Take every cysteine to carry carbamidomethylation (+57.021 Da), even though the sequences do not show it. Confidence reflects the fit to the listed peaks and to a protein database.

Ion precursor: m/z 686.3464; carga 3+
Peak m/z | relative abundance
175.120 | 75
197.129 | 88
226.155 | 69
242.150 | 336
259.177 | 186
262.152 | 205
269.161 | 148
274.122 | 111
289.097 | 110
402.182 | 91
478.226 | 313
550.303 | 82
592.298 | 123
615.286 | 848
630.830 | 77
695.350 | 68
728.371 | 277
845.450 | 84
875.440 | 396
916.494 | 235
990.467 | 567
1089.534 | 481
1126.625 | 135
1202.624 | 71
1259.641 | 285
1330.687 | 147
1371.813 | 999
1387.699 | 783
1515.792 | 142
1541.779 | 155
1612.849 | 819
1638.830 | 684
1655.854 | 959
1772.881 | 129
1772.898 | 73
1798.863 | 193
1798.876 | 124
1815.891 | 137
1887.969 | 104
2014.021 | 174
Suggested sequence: GALCPKGAGLLDYVHSENR (0.60) / another sequence or form (0.40)
Neutral mass: 2056.017 Da
Assignments:
175.120	y1
242.150	b3
402.182	b4
1541.779	y14-17
1638.830	y15-17
1655.854	y15
1798.863	y16-17
1815.891	y16

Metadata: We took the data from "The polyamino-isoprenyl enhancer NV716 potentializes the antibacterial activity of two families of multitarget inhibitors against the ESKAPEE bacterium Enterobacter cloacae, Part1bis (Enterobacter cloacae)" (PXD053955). Derived from Enterobacter cloacae. Sample details: strain: ATCC 23355; material: cell lysate; extract: streptavidin enrichment of click-labelled proteins. Protein cleavage by trypsin. The instrument was Q Exactive Plus. The software merged each recognised isotope cluster into one peak at charge 1.